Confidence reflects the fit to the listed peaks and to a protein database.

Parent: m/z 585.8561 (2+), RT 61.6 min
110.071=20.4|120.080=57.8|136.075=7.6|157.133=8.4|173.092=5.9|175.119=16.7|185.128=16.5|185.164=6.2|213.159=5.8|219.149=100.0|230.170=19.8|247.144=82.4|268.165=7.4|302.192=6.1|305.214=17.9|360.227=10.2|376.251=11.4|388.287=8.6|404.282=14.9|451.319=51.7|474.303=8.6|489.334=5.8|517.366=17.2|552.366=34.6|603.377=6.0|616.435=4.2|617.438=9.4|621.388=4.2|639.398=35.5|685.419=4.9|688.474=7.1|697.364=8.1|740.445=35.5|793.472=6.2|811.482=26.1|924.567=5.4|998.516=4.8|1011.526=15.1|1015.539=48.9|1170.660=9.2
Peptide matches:
1) FVIATSTK[+304.2071], 99%
Elemental formula: C48[13C]7H92N10[15N]2O15; Monoisotopic mass: 1169.6981 Da; Precursor error: -0.4 ppm; Share of listed intensity explained: 66%; Backbone bonds with an ion: 6 of 7; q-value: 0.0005; Protein: Large ribosomal subunit protein eL6 (Rpl6, P47911); Location: 201-208; Organism: Mus musculus; Measured neutral mass: 1169.698 Da; Residues the ladder does not order: F1-V2
Peaks accounted for:
110.071=20.4 ?|120.080=57.8 immonium F|136.075=7.6 ?|157.133=8.4 int IA-CO|173.092=5.9 int AT|175.119=16.7 ?|185.128=16.5 int IA|185.164=6.2 int VI-CO|213.159=5.8 int VI|219.149=100.0 a2|230.170=19.8 ?|247.144=82.4 b2|268.165=7.4 ?|302.192=6.1 ?|305.214=17.9 whole tag|360.227=10.2 b3|376.251=11.4 ?|388.287=8.6 ?|404.282=14.9 ?|451.319=51.7 y1|474.303=8.6 ?|489.334=5.8 ?|517.366=17.2 ?|552.366=34.6 y2|603.377=6.0 ?|616.435=4.2 ?|617.438=9.4 ?|621.388=4.2 y3-H2O|639.398=35.5 y3|685.419=4.9 ?|688.474=7.1 ?|697.364=8.1 ?|740.445=35.5 y4|793.472=6.2 y5-H2O|811.482=26.1 y5|924.567=5.4 y6|998.516=4.8 ?|1011.526=15.1 ?|1015.539=48.9 ?|1170.660=9.2 ?

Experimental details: The sample derives from Mus musculus. Experimental condition: material: chondrocytes; extract: total protein (unenriched); fraction: 12. Cleavage enzyme: trypsin. These spectra were measured on Orbitrap Fusion Lumos.